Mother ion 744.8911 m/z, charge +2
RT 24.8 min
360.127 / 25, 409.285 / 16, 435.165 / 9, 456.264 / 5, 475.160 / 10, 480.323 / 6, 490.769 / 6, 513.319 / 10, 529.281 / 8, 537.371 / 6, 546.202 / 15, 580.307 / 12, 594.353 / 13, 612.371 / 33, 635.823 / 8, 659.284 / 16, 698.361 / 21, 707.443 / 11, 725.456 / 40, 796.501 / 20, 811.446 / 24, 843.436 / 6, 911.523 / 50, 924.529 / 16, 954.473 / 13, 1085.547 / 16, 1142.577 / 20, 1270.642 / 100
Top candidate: TSKPVVIADC[+71.0371]GQIS [0.85]
Calculated mass: 1487.7654 Da | Intensity explained: 61% | Cleavages seen: 7 of 13 | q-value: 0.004 | Protein: Peptidyl-prolyl cis-trans isomerase CYP19-1 (CYP19-1, Q38900) | Residues: 160-173 | Protein's organism: Arabidopsis thaliana | Precursor neutral mass: 1487.768 Da | Residues whose order the peaks leave open: T1-V6, I13-S14
What each peak is: 612.371 is b6; 725.456 is b7; 796.501 is b8; 911.523 is b9; 456.264 is b9^2+; 1085.547 is b10; 1142.577 is b11; 1270.642 is b12; 635.823 is b12^2+; 594.353 is b6-H2O; 707.443 is b7-H2O; 475.160 is DC[+71.0371]GQ internal

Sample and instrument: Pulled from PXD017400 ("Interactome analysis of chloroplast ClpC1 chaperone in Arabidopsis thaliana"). The material is from Arabidopsis thaliana. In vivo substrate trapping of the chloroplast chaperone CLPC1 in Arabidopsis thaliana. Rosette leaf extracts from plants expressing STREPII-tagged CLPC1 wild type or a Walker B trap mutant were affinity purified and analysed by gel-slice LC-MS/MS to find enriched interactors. The sample: material: rosette leaf, StrepTactin affinity eluate. Proteins were subjected to digestion with trypsin. Acquired on Q Exactive.